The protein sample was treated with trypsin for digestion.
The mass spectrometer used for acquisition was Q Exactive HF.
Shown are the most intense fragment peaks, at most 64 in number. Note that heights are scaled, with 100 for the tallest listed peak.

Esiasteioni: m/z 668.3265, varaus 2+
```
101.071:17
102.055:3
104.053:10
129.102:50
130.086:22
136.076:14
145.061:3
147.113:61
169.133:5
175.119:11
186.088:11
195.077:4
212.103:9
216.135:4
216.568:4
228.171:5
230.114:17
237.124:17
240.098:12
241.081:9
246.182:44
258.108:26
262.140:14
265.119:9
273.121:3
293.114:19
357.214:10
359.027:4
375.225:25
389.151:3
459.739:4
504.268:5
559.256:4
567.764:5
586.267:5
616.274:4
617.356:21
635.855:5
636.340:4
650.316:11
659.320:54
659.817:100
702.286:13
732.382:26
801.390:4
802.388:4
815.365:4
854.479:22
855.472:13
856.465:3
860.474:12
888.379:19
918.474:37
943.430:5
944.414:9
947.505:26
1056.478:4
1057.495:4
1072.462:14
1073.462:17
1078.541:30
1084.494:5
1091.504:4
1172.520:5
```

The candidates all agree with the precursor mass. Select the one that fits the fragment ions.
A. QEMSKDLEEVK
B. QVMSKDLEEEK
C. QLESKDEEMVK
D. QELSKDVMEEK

A fits best. The b and y ion matches total 11 for A, 1 for B, 2 for C and 3 for D.

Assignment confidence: 0.99
Peak assignments: 659.817 = precursor-NH3^2 | 147.113 = y1 | 659.320 = precursor-H2O^2 | 129.102 = y1-H2O | 246.182 = y2 | 1078.541 = y9 | 947.505 = y8 | 732.382 = y6 | 258.108 = b2 | 375.225 = y3 | 130.086 = y1-NH3 | 617.356 = y5 | 101.071 = a1 | 230.114 = a2 | 1073.462 = b9-H2O isotope | 1072.462 = b9-H2O | 702.286 = b6-NH3 | 860.474 = y7 | 240.098 = b2-H2O | 104.053 = imm(M) | 357.214 = y3-H2O | 944.414 = b8-NH3 | 241.081 = b2-NH3 | 504.268 = y4 | 1172.520 = b10-NH3 | 586.267 = b5-H2O | 228.171 = y2-H2O | 943.430 = b8-H2O | 815.365 = b7-NH3 | 216.135 = internal SK | 102.055 = imm(E) | 389.151 = b3
Further peaks fit a co-eluting peptide: SGQSEDRQPVPGQQM[Oxidation]TLK (3+, m/z 667.99): 145.061 = b2 | 273.121 = b3 | 636.340 = y5 | 888.379 = b8 | 918.474 = y8